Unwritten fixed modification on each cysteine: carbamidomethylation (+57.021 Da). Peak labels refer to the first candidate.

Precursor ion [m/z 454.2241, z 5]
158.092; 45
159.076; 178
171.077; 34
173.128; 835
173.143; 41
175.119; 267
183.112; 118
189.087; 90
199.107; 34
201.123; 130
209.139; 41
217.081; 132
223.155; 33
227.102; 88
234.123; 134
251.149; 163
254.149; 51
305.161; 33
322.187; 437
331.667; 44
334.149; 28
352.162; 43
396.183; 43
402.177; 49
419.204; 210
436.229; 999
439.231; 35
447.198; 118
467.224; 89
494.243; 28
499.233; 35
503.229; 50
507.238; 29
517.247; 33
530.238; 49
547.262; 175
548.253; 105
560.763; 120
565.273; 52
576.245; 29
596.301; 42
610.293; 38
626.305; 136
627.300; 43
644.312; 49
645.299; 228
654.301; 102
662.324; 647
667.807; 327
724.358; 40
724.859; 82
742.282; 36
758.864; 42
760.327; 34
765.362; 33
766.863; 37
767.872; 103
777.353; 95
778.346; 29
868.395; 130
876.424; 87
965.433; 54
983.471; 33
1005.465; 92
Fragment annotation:
| m/z | ion |
|---|---|
| 158.09 | y1-NH3 |
| 159.08 | b2 |
| 173.13 | int. SL-CO |
| 175.12 | y1 |
| 183.11 | int. SL-H2O |
| 189.09 | int. SE-CO |
| 199.11 | int. PE-CO |
| 201.12 | int. SL |
| 217.08 | int. SE |
| 223.16 | int. LH-CO |
| 227.10 | int. PE |
| 251.15 | int. LH |
| 254.15 | b3-H2O |
| 305.16 | y2-NH3 |
| 322.19 | y2 |
| 331.67 | y5 2+ |
| 352.16 | int. HVD |
| 419.20 | y3-NH3 |
| 436.23 | y3 |
| 467.22 | int. SELH |
| 507.24 | y8 2+ |
| 517.25 | int. CDKL |
| 547.26 | y4-H2O |
| 565.27 | y4 |
| 644.31 | y5-H2O |
| 645.30 | y5-NH3 |
| 662.32 | y5 |
| 760.33 | y6-NH3 |
| 765.36 | y12 2+ |
| 777.35 | y6 |
| 876.42 | y7 |
Suggested sequence: ASLSELHCDKLHVDPENFR
Estimated probability: 99%
Lower-ranked matches: none close
Modifications: only the fixed ones | Explained intensity: 70% | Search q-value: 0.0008 | Protein: Hemoglobin fetal subunit beta (P02081) | Species: Bos taurus | Neutral mass: 2266.084 Da | Specificity: one end was not made by the enzyme

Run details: Proteolysis was carried out with trypsin. Instrument used: Q Exactive Plus.